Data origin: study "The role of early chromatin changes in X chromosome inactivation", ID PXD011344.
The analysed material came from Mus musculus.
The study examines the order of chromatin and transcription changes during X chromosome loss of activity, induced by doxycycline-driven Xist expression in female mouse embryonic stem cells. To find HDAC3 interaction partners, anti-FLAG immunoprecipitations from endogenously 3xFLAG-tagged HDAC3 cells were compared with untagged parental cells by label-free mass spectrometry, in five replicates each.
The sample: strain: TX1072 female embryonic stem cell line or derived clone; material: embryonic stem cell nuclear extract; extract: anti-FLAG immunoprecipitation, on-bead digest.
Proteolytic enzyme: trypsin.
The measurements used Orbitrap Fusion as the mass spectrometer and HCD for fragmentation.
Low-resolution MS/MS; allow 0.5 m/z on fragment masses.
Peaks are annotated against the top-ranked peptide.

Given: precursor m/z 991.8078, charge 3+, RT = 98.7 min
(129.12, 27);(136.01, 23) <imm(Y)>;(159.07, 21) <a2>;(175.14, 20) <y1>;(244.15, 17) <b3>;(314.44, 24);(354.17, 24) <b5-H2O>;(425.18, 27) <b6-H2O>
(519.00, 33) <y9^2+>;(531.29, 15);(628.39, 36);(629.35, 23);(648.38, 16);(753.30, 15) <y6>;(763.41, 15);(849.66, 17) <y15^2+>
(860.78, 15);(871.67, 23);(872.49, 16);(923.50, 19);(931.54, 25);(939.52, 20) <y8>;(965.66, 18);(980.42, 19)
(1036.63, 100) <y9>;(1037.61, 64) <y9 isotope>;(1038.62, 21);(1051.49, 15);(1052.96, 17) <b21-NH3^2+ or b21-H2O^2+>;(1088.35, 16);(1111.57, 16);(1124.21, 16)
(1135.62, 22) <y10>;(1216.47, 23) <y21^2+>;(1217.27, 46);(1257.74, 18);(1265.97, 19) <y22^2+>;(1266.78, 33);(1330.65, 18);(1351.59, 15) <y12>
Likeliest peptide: EGGAGAVDEDDFIKAFTDVPSVQIYSSR, probability 0.90
Chemical formula: C130H197N33O47; Theoretical neutral mass: 2972.4040 Da; Bonds covered: 10 of 27; Protein match: CLIP-associating protein 2 (Clasp2, Q8BRT1); Protein positions: 65-92; Species: Mus musculus; Order not fixed by the main ion series: E1-G3, A4-A6, D8-I13, K14-F16, T17-D18, S21-V22, Q23-S27